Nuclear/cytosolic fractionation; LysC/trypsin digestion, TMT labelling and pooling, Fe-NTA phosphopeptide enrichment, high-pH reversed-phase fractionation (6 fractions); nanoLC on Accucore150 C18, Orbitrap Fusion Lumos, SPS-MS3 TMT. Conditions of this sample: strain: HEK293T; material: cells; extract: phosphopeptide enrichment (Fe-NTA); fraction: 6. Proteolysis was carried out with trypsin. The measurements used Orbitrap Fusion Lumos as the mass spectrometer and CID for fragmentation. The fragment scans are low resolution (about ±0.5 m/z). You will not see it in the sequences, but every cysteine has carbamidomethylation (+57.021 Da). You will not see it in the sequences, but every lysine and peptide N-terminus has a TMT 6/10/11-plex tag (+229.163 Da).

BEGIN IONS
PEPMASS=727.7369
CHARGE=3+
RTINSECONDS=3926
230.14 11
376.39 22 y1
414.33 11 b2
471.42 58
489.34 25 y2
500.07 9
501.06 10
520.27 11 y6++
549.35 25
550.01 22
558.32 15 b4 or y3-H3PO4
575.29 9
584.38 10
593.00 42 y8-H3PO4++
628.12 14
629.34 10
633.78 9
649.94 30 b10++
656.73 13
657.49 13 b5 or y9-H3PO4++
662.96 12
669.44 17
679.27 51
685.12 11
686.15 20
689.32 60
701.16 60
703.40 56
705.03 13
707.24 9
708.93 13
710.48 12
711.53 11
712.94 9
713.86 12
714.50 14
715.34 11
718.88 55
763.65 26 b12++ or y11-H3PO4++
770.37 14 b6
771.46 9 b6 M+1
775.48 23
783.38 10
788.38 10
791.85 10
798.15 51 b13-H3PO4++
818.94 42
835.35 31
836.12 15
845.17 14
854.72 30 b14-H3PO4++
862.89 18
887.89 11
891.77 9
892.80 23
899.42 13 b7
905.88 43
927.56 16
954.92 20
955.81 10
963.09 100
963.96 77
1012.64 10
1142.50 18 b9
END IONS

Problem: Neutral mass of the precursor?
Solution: The m/z less the proton mass (1.00728), all multiplied by 3, is 2180.189 Da.

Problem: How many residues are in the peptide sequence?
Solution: A total of 15 residues.

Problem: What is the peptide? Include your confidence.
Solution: ALSGVLEQDRVQS(ph)LK, very high, 99%